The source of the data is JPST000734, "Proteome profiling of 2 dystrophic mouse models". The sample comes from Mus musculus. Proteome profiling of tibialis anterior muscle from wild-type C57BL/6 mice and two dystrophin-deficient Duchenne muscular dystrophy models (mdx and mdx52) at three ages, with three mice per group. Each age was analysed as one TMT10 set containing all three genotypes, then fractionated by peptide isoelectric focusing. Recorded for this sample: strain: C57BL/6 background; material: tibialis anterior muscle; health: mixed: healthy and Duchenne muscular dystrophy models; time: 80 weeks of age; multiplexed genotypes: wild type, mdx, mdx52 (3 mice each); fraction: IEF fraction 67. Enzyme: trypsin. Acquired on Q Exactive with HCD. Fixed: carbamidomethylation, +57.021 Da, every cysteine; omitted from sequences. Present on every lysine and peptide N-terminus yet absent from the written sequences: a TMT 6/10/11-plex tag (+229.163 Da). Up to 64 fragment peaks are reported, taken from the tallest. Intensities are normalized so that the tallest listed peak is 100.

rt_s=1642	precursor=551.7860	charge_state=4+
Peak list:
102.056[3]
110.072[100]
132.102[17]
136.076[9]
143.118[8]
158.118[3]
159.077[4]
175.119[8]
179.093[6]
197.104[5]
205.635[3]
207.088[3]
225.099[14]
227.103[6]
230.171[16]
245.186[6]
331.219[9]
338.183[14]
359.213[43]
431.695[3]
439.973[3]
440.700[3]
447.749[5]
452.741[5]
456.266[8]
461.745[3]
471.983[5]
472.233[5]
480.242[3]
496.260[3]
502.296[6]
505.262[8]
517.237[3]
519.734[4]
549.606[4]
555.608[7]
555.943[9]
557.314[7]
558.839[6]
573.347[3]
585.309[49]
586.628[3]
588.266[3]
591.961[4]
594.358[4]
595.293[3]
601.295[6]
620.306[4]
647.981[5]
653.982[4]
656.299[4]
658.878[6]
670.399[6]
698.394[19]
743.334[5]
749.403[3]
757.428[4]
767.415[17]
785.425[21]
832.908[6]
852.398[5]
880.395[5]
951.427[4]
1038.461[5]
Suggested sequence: EPELSHSGSERPEHTGLL
Certainty: almost certain
Modifications: only the fixed ones; Mass error: +3.5 ppm; Share of listed intensity explained: 74%; Backbone bonds with an ion: 12 of 17; Protein: Basal cell adhesion molecule (Bcam, Q9R069); Position in protein: 586-603; Specificity: one end was not made by the enzyme; Order not fixed by the main ion series: G8-R11, P12-E13, T15-G16
Annotation: 102.056 (Imm-E), 110.072 (Imm-H), 132.102 (y1), 159.077 (internal-TG), 197.104 (internal-SH-CO), 207.088 (internal-SH-H2O), 225.099 (internal-SH), 227.103 (internal-PE), 230.171 (cleaved tag), 245.186 (y2), 331.219 (a1), 338.183 (internal-LSH), 359.213 (b1), 452.741 (b6-H2O++), 456.266 (b2), 461.745 (b6++), 480.242 (b11+++), 496.260 (b7-H2O++), 505.262 (b7++), 555.608 (b13+++), 555.943 (b13+++ 13C), 557.314 (a3), 585.309 (b3), 601.295 (b14+++), 653.982 (b16+++), 670.399 (a4), 698.394 (b4), 757.428 (a5), 767.415 (b5-H2O), 785.425 (b5), 832.908 (b13++)